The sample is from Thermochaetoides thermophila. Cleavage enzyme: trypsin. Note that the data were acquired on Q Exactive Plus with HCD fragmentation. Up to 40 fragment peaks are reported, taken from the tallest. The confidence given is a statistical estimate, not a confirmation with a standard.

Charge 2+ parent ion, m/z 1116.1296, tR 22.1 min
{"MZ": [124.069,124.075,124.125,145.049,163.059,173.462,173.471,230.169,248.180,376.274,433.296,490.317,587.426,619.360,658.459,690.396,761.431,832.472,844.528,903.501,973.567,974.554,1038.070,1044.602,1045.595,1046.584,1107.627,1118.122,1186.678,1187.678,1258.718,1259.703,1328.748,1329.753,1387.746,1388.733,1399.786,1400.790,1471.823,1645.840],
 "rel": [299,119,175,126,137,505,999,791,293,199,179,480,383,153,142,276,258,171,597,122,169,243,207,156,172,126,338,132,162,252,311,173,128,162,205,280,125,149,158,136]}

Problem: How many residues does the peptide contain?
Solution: It contains 18 residues.

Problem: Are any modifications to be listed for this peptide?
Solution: Modified: yes (a TMT 6/10/11-plex tag on the N-terminus, a TMT 6/10/11-plex tag on K1 and a TMT 6/10/11-plex tag on K18).

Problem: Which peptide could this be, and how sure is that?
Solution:
* [TMT6plex]-K[TMT6plex]AADEAAAAAAAAAEGGK[TMT6plex] (confidence 99%)

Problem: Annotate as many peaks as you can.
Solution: 230.169 tag ion; 376.274 y1; 433.296 y2; 490.317 y3; 587.426 b1; 619.360 y4; 658.459 b2; 690.396 y5; 761.431 y6; 832.472 y7; 844.528 b4; 903.501 y8; 973.567 b5; 974.554 y9; 1044.602 b6; 1045.595 y10; 1107.627 precursor-NH3++; 1186.678 b8; 1328.748 b10; 1329.753 b10 isotope; 1387.746 y14; 1399.786 b11; 1400.790 b11 isotope

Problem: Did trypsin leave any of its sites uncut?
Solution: 1, namely after K1.

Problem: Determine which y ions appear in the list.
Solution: y1, y2, y3, y4, y5, y6, y7, y8, y9, y10 and y14.

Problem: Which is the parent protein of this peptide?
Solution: Cytochrome oxidase c assembly-domain-containing protein (CTHT_0044980, G0S990, Chaetomium thermophilum), residues 334 to 351.